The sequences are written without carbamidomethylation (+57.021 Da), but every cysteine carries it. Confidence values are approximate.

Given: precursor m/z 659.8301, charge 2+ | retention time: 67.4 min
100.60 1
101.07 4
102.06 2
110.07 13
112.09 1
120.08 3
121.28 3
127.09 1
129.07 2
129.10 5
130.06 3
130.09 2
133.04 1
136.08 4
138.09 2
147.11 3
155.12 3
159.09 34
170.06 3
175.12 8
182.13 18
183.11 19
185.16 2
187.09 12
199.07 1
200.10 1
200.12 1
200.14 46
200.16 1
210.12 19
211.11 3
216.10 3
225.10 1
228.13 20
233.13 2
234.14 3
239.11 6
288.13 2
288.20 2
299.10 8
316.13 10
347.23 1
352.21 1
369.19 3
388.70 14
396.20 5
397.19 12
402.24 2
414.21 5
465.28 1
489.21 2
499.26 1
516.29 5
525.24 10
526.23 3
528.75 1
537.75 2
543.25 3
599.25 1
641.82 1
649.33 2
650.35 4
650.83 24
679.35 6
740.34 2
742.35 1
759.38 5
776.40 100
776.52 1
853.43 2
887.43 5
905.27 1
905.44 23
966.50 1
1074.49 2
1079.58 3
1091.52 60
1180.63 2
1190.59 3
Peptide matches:
  QVWEPYNNLR [0.99]
Formula: C60H87N17O17; Observed mass: 1317.646 Da; Order taken from the database: none
Fragment annotation: a1 = 101.07 | immonium E = 102.06 | immonium R-NH3 = 112.09 | immonium Y = 136.08 | immonium W = 159.09 | y1 = 175.12 | a2 = 200.14 | b2-H2O = 210.12 | b2-NH3 = 211.11 | b2 = 228.13 | int. WE-CO = 288.13 | y2 = 288.20 | int. WE = 316.13 | y6 2+ = 388.70 | b3-H2O = 396.20 | b3-NH3 = 397.19 | y3 = 402.24 | b3 = 414.21 | int. PYNN = 489.21 | y4-NH3 = 499.26 | y4 = 516.29 | b4-H2O = 525.24 | b4-NH3 = 526.23 | y8-NH3 2+ = 537.75 | b4 = 543.25 | precursor-H2O 2+ = 650.83 | y5 = 679.35 | y6-NH3 = 759.38 | y6 = 776.40 | y7-H2O = 887.43 | y7 = 905.44 | y8-NH3 = 1074.49 | y8 = 1091.52 | y9 = 1190.59

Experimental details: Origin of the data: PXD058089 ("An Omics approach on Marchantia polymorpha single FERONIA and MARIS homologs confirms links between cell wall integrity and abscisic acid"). Origin (species): Marchantia polymorpha. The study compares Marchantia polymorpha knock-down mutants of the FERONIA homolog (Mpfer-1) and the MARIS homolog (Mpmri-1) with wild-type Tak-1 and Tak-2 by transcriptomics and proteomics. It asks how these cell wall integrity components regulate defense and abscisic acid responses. Recorded for this sample: run type: fraction series; material: thallus with rhizoids; pooled conditions: Tak-1, Tak-2, Mpfer-1, Mpmri-1; extract: strong cation exchange fractionation; fraction: SCX fraction 8. The protein sample was treated with trypsin for digestion. Spectra were acquired by HCD fragmentation; the instrument was Q Exactive Plus.